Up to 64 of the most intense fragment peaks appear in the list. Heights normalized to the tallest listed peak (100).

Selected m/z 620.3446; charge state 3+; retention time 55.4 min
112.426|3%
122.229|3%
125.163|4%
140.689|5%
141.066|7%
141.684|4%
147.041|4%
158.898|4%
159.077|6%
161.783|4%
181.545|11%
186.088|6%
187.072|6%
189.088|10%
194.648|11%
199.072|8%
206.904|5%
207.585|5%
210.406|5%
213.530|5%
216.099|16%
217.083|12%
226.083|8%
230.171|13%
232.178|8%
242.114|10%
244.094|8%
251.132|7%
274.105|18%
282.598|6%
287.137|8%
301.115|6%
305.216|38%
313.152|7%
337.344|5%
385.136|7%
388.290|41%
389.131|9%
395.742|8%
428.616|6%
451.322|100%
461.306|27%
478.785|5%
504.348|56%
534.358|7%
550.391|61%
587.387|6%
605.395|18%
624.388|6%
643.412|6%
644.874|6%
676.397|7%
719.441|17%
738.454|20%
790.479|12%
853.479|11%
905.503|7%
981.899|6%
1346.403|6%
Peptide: AK[+304.2071]TNADTDGMVK[+304.2071]
How sure: confident, 99%
PTMs: a TMTpro tag on K2 and a TMTpro tag on K12
Chemical formula: C66[13C]14H137N17[15N]4O26S
Precursor mass error: +0.2 ppm
Intensity explained: 63%
Protein match: Dihydrolipoyl dehydrogenase, mitochondrial (Dld, O08749)
Protein positions: 429-440
Residues the ladder does not order: A1-K2, G9-M10
Identified fragments: 159.08 is AD-CO internal; 186.09 is NA internal; 187.07 is AD internal; 189.09 is DT-CO internal; 199.07 is DT-H2O internal; 216.10 is TN internal; 217.08 is DT internal; 274.11 is TDG internal; 287.14 is TNA internal; 301.12 is NAD internal; 305.22 is whole tag; 389.13 is DTDG internal; 395.74 is b(5)++; 451.32 is y(1)+; 504.35 is b(2)+; 534.36 is K[+304.2071]T internal; 550.39 is y(2)+; 587.39 is b(3)-H2O+; 605.40 is b(3)+; 719.44 is b(4)+; 738.45 is y(4)+; 790.48 is b(5)+; 853.48 is y(5)+; 905.50 is b(6)+

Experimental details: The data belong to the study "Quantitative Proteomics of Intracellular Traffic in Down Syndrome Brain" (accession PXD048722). The sample was taken from Mus musculus. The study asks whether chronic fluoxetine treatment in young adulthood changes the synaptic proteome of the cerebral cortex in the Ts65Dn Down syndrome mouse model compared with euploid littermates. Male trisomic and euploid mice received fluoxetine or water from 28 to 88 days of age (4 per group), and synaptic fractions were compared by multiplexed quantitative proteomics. The sample: strain: Ts65Dn x B6C3F1 offspring; material: cerebral cortex synaptic fraction; extract: Triton-insoluble synaptic fraction. Digestion was done with trypsin. The experiment used Orbitrap Fusion as its mass spectrometer.